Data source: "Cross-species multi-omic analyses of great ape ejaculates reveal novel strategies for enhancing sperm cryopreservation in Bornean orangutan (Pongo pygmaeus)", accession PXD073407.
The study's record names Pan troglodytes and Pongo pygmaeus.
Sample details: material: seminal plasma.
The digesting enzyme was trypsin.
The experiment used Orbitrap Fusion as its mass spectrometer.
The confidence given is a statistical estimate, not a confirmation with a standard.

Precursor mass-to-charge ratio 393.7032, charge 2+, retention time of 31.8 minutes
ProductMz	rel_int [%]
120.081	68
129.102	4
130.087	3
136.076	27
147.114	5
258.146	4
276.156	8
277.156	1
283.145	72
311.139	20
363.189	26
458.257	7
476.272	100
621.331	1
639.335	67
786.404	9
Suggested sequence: [-17.0265]-QQAISEK (confidence 90%)
PTMs: cyclisation to pyroglutamate on the N-terminus | Chemical formula: C33H55N9O13 | Mass error: -0.1 ppm | Explained intensity: 61% | Bonds covered: 4 of 6 | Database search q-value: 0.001 | Neutral mass: 785.392 Da | Residues the ladder does not order: Q1-A3
Labelled peaks:
m/z 129.10: y1-18
m/z 130.09: y1-17
m/z 147.11: y1
m/z 258.15: y2-18
m/z 276.16: y2
m/z 283.15: a3
m/z 311.14: b3
m/z 363.19: y3
m/z 458.26: y4-18
m/z 476.27: y4
m/z 786.40: prec